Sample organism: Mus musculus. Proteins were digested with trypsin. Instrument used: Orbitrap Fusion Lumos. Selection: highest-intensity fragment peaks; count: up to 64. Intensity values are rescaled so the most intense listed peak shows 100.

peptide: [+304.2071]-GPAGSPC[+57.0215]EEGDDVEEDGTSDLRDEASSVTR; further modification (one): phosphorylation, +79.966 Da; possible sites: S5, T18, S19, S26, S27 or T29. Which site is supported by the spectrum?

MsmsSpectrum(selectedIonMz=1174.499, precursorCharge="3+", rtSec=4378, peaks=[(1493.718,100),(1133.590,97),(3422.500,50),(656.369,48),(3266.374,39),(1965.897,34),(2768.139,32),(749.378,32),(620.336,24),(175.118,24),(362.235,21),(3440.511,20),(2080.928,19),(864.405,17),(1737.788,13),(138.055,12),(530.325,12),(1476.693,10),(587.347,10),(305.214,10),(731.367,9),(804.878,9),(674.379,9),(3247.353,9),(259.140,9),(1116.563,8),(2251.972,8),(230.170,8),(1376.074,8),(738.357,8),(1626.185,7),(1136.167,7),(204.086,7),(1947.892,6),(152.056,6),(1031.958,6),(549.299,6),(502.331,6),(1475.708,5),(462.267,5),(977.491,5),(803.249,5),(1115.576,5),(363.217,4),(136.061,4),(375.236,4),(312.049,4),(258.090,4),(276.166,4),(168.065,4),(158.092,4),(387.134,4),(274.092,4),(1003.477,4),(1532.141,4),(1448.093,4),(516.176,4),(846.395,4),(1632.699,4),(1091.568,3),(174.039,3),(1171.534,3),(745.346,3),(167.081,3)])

The site that agrees with y14 at 1493.718, y18 at 1965.897 and y25 at 2768.139 is S5 and not T18. Checked against y14 at 1493.718, y18 at 1965.897 and y25 at 2768.139: S5 fits, no fit for S19. The observation of y10 at 1133.590, y14 at 1493.718 and y18 at 1965.897 is consistent with S5 and inconsistent with S26. The site is S5: [+304.2071]-GPAGS[+79.9663]PC[+57.0215]EEGDDVEEDGTSDLRDEASSVTR.

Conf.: 0.99
Annotation: 158.09 y1-NH3, 175.12 y1, 258.09 PC[+57.0215] internal, 259.14 y2-NH3, 276.17 y2, 305.21 whole tag, 362.24 b1, 375.24 y3, 387.13 PC[+57.0215]E internal, 462.27 y4, 502.33 a3, 516.18 PC[+57.0215]EE internal, 530.33 b3, 549.30 y5, 587.35 b4, 620.34 y6, 656.37 b5-H3PO4, 731.37 y7-H2O, 738.36 y14-H2O^2, 749.38 y7, 804.88 y15^2, 846.40 y8-H2O, 864.41 y8, 1003.48 y9-NH3, 1031.96 y19-H2O^2, 1115.58 y10-H2O, 1116.56 y10-NH3, 1133.59 y10, 1171.53 b9-H3PO4, 1376.07 y25-NH3^2, 1475.71 y14-H2O, 1476.69 y14-NH3, 1493.72 y14, 1737.79 y16, 1947.89 y18-H2O, 1965.90 y18, 2080.93 y19, 2768.14 y25